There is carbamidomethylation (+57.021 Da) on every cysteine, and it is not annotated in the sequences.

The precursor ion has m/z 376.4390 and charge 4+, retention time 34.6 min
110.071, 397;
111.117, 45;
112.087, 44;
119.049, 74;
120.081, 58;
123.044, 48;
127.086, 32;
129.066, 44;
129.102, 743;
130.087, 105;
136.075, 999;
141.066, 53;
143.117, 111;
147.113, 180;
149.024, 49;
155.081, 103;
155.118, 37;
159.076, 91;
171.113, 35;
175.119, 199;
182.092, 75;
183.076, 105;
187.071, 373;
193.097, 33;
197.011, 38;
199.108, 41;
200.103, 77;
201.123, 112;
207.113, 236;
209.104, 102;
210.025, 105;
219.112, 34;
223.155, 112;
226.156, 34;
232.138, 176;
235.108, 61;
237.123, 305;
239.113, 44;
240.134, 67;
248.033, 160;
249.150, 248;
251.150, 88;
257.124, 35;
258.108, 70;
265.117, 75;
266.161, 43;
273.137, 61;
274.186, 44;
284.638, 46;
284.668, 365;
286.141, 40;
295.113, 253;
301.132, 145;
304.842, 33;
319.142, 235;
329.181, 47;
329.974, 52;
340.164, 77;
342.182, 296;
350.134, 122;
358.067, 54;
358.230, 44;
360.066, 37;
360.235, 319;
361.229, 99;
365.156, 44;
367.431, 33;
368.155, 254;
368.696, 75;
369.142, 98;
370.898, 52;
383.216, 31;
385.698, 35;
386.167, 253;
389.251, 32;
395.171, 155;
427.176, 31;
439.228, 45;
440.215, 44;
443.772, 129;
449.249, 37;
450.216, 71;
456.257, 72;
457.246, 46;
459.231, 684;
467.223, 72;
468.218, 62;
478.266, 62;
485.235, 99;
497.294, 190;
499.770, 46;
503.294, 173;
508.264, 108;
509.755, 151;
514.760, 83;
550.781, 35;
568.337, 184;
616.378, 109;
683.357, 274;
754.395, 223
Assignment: QAGEVTYADAHKGR
Reliability: 0.99
Modified residues: none
Calculated monoisotopic mass: 1501.7274 Da
Precursor mass error: -0.3 ppm
Share of listed intensity explained: 60%
Bonds covered: 12 of 13
Order not fixed by the main ion series: Q1-A2
Annotated peaks: 136.075 = Imm-Y; 459.231 = y8++; 110.071 = Imm-H; 187.071 = int. GE; 284.668 = y5++; 360.235 = y3; 237.123 = int. TY-CO; 342.182 = y6++; 683.357 = y6; 368.155 = b4-H2O; 386.167 = b4; 249.150 = y4++; 207.113 = int. YA-CO; 754.395 = y7; 175.119 = y1; 497.294 = y4; 568.337 = y5; 232.138 = y2; 509.755 = y9++; 350.134 = int. YAD; 201.123 = int. VT; 183.076 = b2-NH3; 209.104 = int. AH; 485.235 = b5; 369.142 = b4-NH3; 159.076 = int. GE-CO; 200.103 = b2; 265.117 = int. TY; 368.696 = y7-H2O++; 182.092 = b2-H2O; 467.223 = b5-H2O; 258.108 = int. AGE; 235.108 = int. YA; 239.113 = b3-H2O; 112.087 = Imm-R-NH3; 129.066 = int. AG; 266.161 = int. HK; 286.141 = int. GEV; 550.781 = y10-NH3++; 257.124 = b3

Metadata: Species in the dataset: Homo sapiens and Mus musculus. The enzyme used for digestion was trypsin. Which instrument? Q Exactive.